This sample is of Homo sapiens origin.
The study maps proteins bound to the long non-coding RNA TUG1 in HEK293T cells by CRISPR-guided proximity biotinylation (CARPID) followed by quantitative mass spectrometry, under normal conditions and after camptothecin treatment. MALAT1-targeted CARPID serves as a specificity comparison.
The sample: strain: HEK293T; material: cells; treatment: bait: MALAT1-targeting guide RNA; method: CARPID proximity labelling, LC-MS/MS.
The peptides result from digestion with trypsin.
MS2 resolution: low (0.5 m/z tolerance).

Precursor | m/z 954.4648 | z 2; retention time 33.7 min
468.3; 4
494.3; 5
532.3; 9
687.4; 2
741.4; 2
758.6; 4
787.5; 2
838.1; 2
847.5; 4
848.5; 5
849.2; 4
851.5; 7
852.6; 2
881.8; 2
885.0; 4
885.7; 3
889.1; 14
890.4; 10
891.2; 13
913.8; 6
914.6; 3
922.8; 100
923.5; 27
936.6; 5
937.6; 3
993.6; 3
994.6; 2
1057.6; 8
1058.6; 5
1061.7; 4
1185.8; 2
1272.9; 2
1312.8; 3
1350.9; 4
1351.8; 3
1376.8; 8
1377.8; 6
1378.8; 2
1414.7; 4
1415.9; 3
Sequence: RLM[Oxidation]DGEEPLPM[Oxidation]LPSYK, probability 90%
Share of listed intensity explained: 21% | Bonds covered: 4 of 15 | Protein: DNA topoisomerase 2-alpha (TOP2A, P11388) | Position in protein: 878-893
Ions assigned:
  494.3 y4
  532.3 b4
  847.5 b7
  851.5 y7
  852.6 y7+i
  1057.6 b9
  1058.6 b9+i
  1061.7 y9
  1376.8 y12
  1377.8 y12+i
  1414.7 b12
  1415.9 b12+i